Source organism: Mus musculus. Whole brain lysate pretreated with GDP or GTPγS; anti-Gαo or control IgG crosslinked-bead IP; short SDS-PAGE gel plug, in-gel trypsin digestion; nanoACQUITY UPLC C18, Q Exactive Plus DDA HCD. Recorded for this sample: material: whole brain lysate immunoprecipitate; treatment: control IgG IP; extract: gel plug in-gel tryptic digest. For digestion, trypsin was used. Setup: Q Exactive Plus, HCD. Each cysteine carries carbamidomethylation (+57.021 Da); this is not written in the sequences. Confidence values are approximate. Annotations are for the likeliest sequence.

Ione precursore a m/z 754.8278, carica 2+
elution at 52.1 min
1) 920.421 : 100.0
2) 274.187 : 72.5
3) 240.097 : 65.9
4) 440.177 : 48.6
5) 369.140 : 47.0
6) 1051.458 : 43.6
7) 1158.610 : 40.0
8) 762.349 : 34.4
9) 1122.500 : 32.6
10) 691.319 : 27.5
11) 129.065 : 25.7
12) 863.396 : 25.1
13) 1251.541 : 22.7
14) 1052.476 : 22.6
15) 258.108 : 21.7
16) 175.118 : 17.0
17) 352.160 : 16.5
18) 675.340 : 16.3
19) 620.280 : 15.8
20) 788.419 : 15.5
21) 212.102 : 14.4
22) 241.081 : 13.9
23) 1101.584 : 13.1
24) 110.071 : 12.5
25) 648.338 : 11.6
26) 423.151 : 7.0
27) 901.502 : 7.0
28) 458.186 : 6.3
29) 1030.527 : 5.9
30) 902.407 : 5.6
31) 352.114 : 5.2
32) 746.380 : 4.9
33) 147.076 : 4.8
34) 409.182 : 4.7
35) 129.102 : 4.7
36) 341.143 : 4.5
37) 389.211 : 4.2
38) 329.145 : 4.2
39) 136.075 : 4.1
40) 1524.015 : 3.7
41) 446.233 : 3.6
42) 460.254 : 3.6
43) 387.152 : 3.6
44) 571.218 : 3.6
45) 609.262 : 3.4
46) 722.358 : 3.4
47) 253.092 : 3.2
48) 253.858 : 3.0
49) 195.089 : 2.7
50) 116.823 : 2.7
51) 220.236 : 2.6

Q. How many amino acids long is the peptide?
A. Residues: 14.

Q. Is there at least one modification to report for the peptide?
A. None to report.

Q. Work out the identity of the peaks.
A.
y(1) +R: 175.118
y(2) +V: 274.187
y(3) +D: 389.211
y(4) +A: 460.254
y(5) +C: 620.280
y(6) +A: 691.319
y(7) +A: 762.349
y(8) +T: 863.396
y(9) +G: 920.421
y(10) +M: 1051.458
y(11) +A: 1122.500
y(12) +E: 1251.541
b(2) +EQ: 258.108
b(3) +E: 387.152
b(4) +A: 458.186
y(9)-H2O: 902.407
b(2)-H2O: 240.097
b(2)-NH3: 241.081
b(3)-H2O: 369.140
b(4)-H2O: 440.177
b(5)-H2O: 571.218
int QEA: 329.145

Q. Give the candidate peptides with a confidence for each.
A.
- EQEAMGTAACADVR [99%]
Probably mixed in: VDHGAEIITQSPSR, 2+, precursor 755.39. Ions: b(3) 352.160, b(4) 409.182, y(4) 446.233, b(6) 609.262, y(6) 675.340, y(7) 788.419, y(8) 901.502, y(10) 1101.584, y(11) 1158.610